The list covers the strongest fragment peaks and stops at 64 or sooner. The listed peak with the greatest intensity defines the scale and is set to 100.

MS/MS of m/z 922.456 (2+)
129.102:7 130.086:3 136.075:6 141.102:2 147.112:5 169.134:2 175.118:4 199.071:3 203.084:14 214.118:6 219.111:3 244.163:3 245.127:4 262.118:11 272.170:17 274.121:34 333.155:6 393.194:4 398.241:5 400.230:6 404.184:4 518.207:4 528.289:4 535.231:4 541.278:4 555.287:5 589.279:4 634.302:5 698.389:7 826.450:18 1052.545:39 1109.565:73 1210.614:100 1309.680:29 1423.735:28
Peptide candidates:
* MAAFNVTGPEGAAVQGAPR (99%)
Mods: none; Share of listed intensity explained: 88%; Bond coverage: 13 of 18; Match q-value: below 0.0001; Protein: CSD domain-containing protein (PANT1444_LOCUS17702, A0A7S0HXI1); Taxon: Phaeocystis antarctica
Interpreted peaks: y1 at 175.118, y2 at 272.170, y4 at 400.230, y5 at 528.289, y7 at 698.389, y9 at 826.450, y11 at 1052.545, y12 at 1109.565, y12 2+ at 555.287, y13 at 1210.614, y14 at 1309.680, y15 at 1423.735, b2 at 203.084, b3 at 274.121, b5 at 535.231, b6 at 634.302, b5-NH3 at 518.207, NV internal at 214.118, AF internal at 219.111, FN internal at 262.118, AFN internal at 333.155

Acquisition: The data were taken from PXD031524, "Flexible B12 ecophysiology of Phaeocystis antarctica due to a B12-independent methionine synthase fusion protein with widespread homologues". Material from Phaeocystis antarctica was analysed. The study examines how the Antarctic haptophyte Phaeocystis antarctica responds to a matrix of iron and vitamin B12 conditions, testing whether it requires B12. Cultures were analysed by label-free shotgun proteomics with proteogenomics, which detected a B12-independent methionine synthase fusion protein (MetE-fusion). Cleavage enzyme: trypsin. Instrument of acquisition: Q Exactive.